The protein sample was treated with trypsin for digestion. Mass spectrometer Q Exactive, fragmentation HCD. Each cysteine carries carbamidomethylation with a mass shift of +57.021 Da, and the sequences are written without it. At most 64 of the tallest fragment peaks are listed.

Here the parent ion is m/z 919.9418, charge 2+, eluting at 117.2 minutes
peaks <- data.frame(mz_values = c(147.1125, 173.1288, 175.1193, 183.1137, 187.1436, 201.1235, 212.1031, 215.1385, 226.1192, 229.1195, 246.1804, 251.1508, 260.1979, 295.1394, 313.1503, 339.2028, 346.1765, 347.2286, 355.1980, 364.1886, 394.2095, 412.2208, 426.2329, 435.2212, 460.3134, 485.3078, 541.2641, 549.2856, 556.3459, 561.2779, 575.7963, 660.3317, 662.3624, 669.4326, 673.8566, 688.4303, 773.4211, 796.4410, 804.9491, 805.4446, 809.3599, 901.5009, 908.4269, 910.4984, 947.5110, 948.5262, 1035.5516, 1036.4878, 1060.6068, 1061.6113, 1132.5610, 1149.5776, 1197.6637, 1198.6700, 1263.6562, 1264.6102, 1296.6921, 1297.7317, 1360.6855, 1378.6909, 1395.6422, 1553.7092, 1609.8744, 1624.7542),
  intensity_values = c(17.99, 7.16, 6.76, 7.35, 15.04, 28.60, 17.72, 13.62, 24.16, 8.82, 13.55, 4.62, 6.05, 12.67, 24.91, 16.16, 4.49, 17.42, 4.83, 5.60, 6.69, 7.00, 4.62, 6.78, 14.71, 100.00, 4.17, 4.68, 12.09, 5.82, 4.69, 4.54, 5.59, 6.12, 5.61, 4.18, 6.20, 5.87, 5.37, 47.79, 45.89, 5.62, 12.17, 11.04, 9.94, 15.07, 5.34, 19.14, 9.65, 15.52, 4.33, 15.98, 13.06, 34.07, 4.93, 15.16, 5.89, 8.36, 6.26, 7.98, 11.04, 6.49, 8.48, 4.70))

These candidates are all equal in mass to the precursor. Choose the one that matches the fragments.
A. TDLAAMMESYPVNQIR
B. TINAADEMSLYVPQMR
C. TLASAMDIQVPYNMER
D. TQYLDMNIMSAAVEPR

TLASAMDIQVPYNMER, listed as C.

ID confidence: 99%
Peak labels:
809.3599	y6
1036.4878	y8
1149.5776	y9
1264.6102	y10
187.1436	a2
215.1385	b2
908.4269	y7
1395.6422	y11
175.1193	y1
1553.7092	y13
355.1980	b4-H2O
1624.7542	y14
426.2329	b5-H2O
1132.5610	y9-NH3
Likely co-fragmented peptide: EVPNTVHLMQLDITVK (2+, m/z 919.00): y1 147.1125, b2 229.1195, y2 246.1804, y3 347.2286, y4 460.3134, b5 541.2641, y9 1060.6068, y10 1197.6637